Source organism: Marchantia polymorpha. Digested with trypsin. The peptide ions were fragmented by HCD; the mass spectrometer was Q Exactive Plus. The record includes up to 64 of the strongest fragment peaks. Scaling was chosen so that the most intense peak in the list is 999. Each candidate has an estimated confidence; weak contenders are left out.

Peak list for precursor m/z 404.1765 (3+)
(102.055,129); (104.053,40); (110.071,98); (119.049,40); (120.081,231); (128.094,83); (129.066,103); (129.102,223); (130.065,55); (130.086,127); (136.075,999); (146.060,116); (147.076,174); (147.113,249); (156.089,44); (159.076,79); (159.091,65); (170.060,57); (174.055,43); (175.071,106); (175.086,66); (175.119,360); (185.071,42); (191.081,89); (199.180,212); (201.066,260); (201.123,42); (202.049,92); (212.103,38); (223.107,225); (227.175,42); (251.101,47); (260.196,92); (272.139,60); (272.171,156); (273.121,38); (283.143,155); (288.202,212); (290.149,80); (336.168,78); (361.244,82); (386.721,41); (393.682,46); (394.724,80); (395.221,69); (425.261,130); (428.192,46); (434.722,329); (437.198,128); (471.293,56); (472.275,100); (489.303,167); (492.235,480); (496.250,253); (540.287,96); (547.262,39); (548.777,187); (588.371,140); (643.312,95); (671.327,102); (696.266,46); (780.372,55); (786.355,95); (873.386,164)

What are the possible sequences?
SSYSDMDHIR [secure, 99%]

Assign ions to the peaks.
136.075  imm. Y
175.119  y1
288.202  y2
147.076  a2
873.386  y7
425.261  y3
437.198  y7^2+
175.071  b2
671.327  y5
110.071  imm. H
540.287  y4
786.355  y6
336.168  y5^2+
393.682  y6^2+
428.192  y7-H2O^2+
104.053  imm. M